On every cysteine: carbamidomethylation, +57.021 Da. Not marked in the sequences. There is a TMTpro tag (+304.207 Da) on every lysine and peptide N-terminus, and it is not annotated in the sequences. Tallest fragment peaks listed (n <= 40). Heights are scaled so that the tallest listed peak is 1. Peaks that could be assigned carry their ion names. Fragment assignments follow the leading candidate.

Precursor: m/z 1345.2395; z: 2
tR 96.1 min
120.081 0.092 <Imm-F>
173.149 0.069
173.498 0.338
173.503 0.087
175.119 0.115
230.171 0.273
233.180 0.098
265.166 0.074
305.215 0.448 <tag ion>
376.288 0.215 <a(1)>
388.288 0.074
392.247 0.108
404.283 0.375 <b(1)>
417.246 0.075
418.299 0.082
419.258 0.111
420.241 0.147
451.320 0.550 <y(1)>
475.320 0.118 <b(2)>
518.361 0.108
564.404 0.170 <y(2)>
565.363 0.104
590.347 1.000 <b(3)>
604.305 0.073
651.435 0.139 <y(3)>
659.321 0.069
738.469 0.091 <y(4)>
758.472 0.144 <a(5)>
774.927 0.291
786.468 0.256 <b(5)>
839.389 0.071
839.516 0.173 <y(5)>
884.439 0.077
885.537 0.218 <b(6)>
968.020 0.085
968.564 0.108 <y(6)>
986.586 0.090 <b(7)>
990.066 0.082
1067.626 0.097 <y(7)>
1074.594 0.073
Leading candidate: VADPVVTFCETVVETSSLK (confidence 0.99)
Mods: only the fixed ones | Monoisotopic mass: 2688.4541 Da | Error: +3.8 ppm | Matched intensity: 61% | Cleavages seen: 13 of 18 | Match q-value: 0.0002 | Protein's organism: Rattus norvegicus

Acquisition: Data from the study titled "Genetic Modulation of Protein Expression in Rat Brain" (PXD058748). The origin of the sample is Rattus norvegicus. Conditions of this sample: material: whole brain. Enzymatic digestion was performed using trypsin. The instrument was Orbitrap Fusion, and the fragmentation method was HCD.